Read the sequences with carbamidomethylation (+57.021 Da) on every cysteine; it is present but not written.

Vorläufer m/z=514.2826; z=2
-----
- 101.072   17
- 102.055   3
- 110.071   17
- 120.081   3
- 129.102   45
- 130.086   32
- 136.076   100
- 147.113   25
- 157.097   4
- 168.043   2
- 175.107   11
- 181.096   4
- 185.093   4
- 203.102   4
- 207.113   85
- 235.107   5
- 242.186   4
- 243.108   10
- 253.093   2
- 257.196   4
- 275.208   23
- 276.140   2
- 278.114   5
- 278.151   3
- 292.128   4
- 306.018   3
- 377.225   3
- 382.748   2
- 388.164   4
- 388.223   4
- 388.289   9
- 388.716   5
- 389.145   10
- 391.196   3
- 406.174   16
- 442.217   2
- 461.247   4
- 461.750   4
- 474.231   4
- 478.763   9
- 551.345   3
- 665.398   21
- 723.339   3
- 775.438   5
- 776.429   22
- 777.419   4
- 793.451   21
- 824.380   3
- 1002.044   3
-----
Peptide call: AYQNYIKK
Probability correct: 99%
Mods: none
Precursor mass error: +0.8 ppm
Matched intensity: 80%
Cleavages seen: 6 of 7
Source protein: Neprilysin (MME, P08473)
Taxon: Homo sapiens
Stretches of unproven order: N4-Y5
Identified fragments:
147.113: y1
275.208: y2
388.289: y3
665.398: y5
793.451: y6
478.763: y7++
235.107: b2
129.102: y1-H2O
130.086: y1-NH3
257.196: y2-H2O
776.429: y6-NH3
388.716: y6-NH3++
207.113: a2
242.186: int. IK
243.108: int. QN
278.114: int. NY
292.128: int. YQ
391.196: int. NYI
406.174: int. YQN
101.072: imm. Q
136.076: imm. Y

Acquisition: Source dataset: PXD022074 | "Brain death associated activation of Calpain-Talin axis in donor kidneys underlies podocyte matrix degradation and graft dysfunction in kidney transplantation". Taxonomy: Homo sapiens. Conditions of this sample: run type: fraction series; material: kidney cortex biopsy, pooled; fraction: gel slice 07. Digestion enzyme: trypsin. Instrument used: Q Exactive HF.